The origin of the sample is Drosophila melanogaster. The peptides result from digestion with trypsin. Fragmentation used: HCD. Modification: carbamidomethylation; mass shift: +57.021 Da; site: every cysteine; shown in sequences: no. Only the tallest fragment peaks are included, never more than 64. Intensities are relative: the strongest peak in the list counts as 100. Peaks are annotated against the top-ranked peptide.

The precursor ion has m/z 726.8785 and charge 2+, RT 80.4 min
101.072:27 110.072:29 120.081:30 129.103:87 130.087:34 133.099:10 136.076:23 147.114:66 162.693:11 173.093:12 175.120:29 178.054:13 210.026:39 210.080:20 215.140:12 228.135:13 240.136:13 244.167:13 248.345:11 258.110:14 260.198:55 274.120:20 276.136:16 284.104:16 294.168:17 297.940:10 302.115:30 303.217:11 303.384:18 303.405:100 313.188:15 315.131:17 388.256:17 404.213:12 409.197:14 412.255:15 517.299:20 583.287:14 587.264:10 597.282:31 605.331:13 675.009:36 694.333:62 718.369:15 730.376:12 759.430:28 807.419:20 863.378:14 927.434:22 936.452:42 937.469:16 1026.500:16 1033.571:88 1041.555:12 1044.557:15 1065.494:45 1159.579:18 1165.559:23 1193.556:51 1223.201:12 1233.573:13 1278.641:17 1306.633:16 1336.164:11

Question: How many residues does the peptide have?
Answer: 12 residues in total.

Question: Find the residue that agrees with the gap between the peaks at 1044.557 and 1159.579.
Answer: Peak-to-peak difference 115.022; matches aspartate (D), residue mass 115.027.

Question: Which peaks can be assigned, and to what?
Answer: imm. Q = 101.072; imm. H = 110.072; y1-H2O = 129.103; y1-NH3 = 130.087; y1 = 147.114; y2 = 260.198; b2 = 294.168; y3 = 388.256; b7++ = 404.213; b3 = 409.197; y4 = 517.299; b10++ = 597.282; b6 = 694.333; p-NH3++ = 718.369; y6 = 759.430; b7 = 807.419; b8 = 936.452; y9 = 1044.557; b9 = 1065.494; y10 = 1159.579; a10 = 1165.559; b10 = 1193.556; a11 = 1278.641; b11 = 1306.633

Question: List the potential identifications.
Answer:
  HRDLGDLEEQLK: 0.99

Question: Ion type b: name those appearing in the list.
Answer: b2, b3, b6, b7, b8, b9, b10 and b11.

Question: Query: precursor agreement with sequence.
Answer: A theoretical m/z of 726.8757 puts the error at +3.8 ppm.

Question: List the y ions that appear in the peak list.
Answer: y1, y2, y3, y4, y6, y9 and y10.